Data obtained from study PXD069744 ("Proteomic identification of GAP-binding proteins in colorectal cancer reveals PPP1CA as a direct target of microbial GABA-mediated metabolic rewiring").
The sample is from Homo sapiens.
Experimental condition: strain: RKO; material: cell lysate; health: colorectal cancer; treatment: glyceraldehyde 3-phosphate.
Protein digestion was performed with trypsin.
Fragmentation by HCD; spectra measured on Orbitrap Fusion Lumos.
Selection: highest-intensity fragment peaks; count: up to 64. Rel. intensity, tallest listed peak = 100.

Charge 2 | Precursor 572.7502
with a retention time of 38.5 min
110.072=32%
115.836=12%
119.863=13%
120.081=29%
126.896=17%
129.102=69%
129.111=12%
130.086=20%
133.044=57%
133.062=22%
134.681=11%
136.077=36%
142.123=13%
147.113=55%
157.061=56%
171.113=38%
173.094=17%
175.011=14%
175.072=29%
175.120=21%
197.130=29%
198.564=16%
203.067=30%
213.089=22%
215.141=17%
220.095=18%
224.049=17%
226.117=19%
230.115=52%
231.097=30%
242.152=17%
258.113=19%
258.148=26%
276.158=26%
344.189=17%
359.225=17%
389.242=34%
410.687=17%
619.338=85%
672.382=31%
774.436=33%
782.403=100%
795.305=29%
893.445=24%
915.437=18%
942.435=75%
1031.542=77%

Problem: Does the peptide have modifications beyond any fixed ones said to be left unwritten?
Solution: Yes - carbamidomethylation on C3.

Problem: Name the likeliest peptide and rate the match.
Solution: SDC(+57.02)YTELEK (0.99)

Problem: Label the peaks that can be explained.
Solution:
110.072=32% n/a
115.836=12% n/a
119.863=13% n/a
120.081=29% n/a
126.896=17% n/a
129.102=69% y1-H2O
129.111=12% n/a
130.086=20% y1-NH3
133.044=57% imm. C(cam)
133.062=22% n/a
134.681=11% n/a
136.077=36% imm. Y
142.123=13% n/a
147.113=55% y1
157.061=56% n/a
171.113=38% n/a
173.094=17% n/a
175.011=14% n/a
175.072=29% a2
175.120=21% n/a
197.130=29% n/a
198.564=16% n/a
203.067=30% b2
213.089=22% n/a
215.141=17% n/a
220.095=18% n/a
224.049=17% n/a
226.117=19% n/a
230.115=52% n/a
231.097=30% n/a
242.152=17% n/a
258.113=19% n/a
258.148=26% y2-H2O
276.158=26% y2
344.189=17% n/a
359.225=17% n/a
389.242=34% y3
410.687=17% n/a
619.338=85% y5
672.382=31% n/a
774.436=33% n/a
782.403=100% y6
795.305=29% n/a
893.445=24% n/a
915.437=18% n/a
942.435=75% y7
1031.542=77% n/a

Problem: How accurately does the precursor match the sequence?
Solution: The computed m/z is 572.7450; the error is therefore +9.1 ppm.

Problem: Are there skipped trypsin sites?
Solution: No missed cleavages.

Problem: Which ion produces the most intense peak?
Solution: m/z 782.403 = y6; the last 6 residues (YTELEK), charge 1+.